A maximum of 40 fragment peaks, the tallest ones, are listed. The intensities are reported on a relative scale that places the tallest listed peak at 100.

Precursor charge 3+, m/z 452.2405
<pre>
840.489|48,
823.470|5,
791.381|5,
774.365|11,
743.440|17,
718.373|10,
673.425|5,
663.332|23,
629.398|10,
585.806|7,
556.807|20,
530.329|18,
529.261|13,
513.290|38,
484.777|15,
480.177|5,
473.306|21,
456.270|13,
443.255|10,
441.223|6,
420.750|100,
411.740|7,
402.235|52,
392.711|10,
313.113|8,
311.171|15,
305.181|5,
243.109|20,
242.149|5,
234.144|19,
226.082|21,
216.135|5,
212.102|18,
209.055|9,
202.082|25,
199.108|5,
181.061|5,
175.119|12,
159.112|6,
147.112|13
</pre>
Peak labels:
mz,ion
147.112,y1
202.082,internal SGG
212.102,internal PN
216.135,y2-H2O
226.082,b2-NH3
234.144,y2
243.109,b2
305.181,y3
311.171,internal PNV
313.113,b3-NH3
402.235,y4
411.740,y8-H2O(2+)
420.750,y8(2+)
456.270,y9(2+)
484.777,y10(2+)
513.290,y11(2+)
530.329,y5
556.807,y12(2+)
629.398,y6
743.440,y7
823.470,y8-NH3
840.489,y8
Peptide candidates:
  NQSGGAPNVKPASK (confidence 99%)
PTMs: none; Chemical formula: C56H95N19O20; Theoretical neutral mass: 1353.7001 Da; Precursor mass error: -0.3 ppm; Backbone bonds with an ion: 12 of 13; Residues whose order the peaks leave open: N1-Q2

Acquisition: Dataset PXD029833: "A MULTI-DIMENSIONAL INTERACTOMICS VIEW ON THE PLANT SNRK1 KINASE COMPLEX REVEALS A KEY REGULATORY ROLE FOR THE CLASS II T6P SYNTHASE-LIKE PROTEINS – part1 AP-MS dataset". The analysed material came from Arabidopsis thaliana. Peptides were produced with trypsin as the protease.